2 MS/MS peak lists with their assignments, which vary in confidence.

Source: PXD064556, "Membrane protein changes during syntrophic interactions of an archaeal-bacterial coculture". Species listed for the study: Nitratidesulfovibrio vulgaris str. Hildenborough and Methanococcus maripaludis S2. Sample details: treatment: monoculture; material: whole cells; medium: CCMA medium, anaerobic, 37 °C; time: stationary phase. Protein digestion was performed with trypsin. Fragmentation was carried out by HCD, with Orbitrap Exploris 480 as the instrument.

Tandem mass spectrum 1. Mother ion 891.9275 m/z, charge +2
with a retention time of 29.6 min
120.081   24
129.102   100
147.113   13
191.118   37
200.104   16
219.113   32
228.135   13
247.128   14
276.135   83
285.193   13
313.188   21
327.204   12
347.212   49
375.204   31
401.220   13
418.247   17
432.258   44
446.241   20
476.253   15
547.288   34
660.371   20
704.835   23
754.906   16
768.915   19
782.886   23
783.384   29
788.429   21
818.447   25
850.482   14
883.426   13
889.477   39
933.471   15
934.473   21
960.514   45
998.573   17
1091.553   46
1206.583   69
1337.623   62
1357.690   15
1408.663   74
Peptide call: AFGVAMDMATQIDERK - uncertain; or AFGVAMDMATQLDERK - uncertain
Leucine and isoleucine cannot be told apart here.
Peak assignments, taking the likeliest candidate:
immonium F: 120.081
y1-H2O: 129.102
y1: 147.113
a2: 191.118
b2: 219.113
int(GVA): 228.135
b3: 276.135
b4: 375.204
a5: 418.247
y3: 432.258
b5: 446.241
y4: 547.288
y5: 660.371
y12²⁺: 704.835
y14²⁺: 782.886
y14²⁺ 13C: 783.384
y6: 788.429
precursor-NH3²⁺: 883.426
y7: 889.477
y8: 960.514
y9: 1091.553
y10: 1206.583
y11: 1337.623
y12: 1408.663
Probable co-eluting peptide: AFKEAGITDPTKYLVE, charge 2, m/z 891.48; its peaks: y2 247.128, b3 347.212, b4 476.253, b8 818.447, b9 933.471

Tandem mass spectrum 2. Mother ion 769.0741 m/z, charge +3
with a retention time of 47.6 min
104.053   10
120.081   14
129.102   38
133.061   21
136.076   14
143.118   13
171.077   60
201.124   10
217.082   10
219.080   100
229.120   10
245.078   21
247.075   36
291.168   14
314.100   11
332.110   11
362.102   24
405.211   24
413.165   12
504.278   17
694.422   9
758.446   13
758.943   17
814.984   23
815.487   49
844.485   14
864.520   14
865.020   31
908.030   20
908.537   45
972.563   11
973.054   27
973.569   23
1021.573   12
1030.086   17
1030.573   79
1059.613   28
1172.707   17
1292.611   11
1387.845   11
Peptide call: DMDESVIETLISKNLLVNSGK - uncertain; or DMDESVIETLLSKNLLVNSGK - uncertain
Leucine and isoleucine cannot be told apart here.
Peak assignments, taking the likeliest candidate:
immonium M: 104.053
y1-H2O: 129.102
int(IS): 201.124
int(ES): 217.082
a2: 219.080
int(DE): 245.078
b2: 247.075
y3: 291.168
int(DES-H2O): 314.100
int(DES): 332.110
b3: 362.102
y4: 405.211
y5: 504.278
y14²⁺: 758.446
y14²⁺ 13C: 758.943
y15²⁺: 814.984
y8: 844.485
y16²⁺: 864.520
y17²⁺: 908.030
y18²⁺: 972.563
y19-NH3²⁺: 1021.573
y19²⁺: 1030.086
y10: 1059.613
y11: 1172.707